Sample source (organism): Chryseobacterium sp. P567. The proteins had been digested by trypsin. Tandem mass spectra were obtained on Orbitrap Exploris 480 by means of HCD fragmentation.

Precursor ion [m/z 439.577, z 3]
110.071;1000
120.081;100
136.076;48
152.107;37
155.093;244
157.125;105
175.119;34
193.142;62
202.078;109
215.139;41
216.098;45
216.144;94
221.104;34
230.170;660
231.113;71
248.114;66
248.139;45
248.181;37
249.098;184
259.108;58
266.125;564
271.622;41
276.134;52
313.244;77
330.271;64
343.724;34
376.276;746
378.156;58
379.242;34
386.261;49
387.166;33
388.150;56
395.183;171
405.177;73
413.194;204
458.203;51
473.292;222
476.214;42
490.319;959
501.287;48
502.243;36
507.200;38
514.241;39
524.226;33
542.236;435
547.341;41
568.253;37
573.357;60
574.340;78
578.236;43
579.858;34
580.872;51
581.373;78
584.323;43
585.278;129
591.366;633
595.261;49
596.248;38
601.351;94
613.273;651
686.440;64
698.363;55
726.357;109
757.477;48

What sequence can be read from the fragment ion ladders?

Taking the precursor at m/z 439.577 with its charge of 3+, we get a neutral mass of 1315.709 Da.

y ions: C-terminus first, starting mass water plus a proton (19.018):
y1 376.276: +357.258 = K(+229.16)
y2 490.319: +114.043 = N
y3 591.366: +101.047 = T
End of the y ladder to MH+: 725.35 = a gap, left open

b series (read from the N-terminus; start 1.007, a proton):
b2 266.125: +265.118 = a mass that would fit H + Q
b3 413.194: +147.069 = F
b4 542.236: +129.042 = E
b5 613.273: +71.037 = A
b6 726.357: +113.084 = L/I
From: last b ion; to: whole peptide (MH+ - H2O); difference: 572.35 = a gap, left open

Reading, N- to C-terminus: <265.118>FEALTNK(+229.16) (unresolved stretches are given as masses). L is written for L/I.

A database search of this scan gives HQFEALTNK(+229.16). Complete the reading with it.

265.118 Da is HQ, whose residues add up to 265.117.
The peptide's calculated mass is 1315.709 Da.

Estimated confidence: 99%
Peak annotations: {"H immonium": 110.07, "F immonium": 120.08, "LT internal": 215.14, "TN internal": 216.10, "cleaved tag": 230.17, "b2-H2O": 248.11, "QF-CO internal": 248.14, "b2-NH3": 249.10, "b2": 266.13, "b4²⁺": 271.62, "QF internal": 276.13, "y4-H2O²⁺": 343.72, "y1": 376.28, "y5-H2O²⁺": 379.24, "QFE-H2O internal": 387.17, "b3-H2O": 395.18, "QFE internal": 405.18, "b3": 413.19, "y2-NH3": 473.29, "QFEA internal": 476.21, "y2": 490.32, "a4": 514.24, "b4-H2O": 524.23, "b4": 542.24, "y3-H2O": 573.36, "y3-NH3": 574.34, "a5": 585.28, "y3": 591.37, "b5-H2O": 595.26, "b5-NH3": 596.25, "b5": 613.27, "y4-H2O": 686.44, "a6": 698.36, "b6": 726.36, "y5-H2O": 757.48}